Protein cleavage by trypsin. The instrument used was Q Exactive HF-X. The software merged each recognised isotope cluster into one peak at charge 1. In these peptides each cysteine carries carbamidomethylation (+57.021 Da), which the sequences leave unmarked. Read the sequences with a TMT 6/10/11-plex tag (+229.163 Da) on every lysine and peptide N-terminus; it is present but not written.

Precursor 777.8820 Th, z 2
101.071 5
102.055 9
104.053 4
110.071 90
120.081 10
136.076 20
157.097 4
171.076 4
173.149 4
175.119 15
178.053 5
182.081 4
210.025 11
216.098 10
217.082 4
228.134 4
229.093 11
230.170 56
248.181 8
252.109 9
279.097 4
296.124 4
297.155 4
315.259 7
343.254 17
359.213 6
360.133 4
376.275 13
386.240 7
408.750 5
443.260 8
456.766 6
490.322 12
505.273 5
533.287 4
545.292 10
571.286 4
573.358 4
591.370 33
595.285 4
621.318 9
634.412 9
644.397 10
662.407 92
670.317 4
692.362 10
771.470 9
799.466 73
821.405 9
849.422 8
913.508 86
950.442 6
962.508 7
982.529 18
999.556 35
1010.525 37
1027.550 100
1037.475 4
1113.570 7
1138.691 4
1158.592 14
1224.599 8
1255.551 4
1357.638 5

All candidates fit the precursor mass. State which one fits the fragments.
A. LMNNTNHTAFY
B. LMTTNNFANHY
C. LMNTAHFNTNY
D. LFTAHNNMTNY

It is D, LFTAHNNMTNY. Matched fragment ions of the b and y series: 2 for A, 2 for B, 4 for C and 10 for D.

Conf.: 99%
Annotation:
ion	m/z
y1	182.081
y2	296.124
b1	343.254
b2	490.322
b3	591.370
b4	662.407
b5	799.466
b6	913.508
b7	1027.550
b8	1158.592
y2-NH3	279.097
b3-H2O	573.358
b4-H2O	644.397
b7-NH3	1010.525
b7-H2O^2	505.273
b8-NH3^2	571.286
b9-H2O^2	621.318
a1	315.259
a4	634.412
a5	771.470
a7	999.556
TN internal	216.098
NN internal	229.093
HN internal	252.109
NNM internal	360.133
immonium M	104.053
immonium H	110.071
immonium F	120.081
immonium Y	136.076
cleaved tag	230.170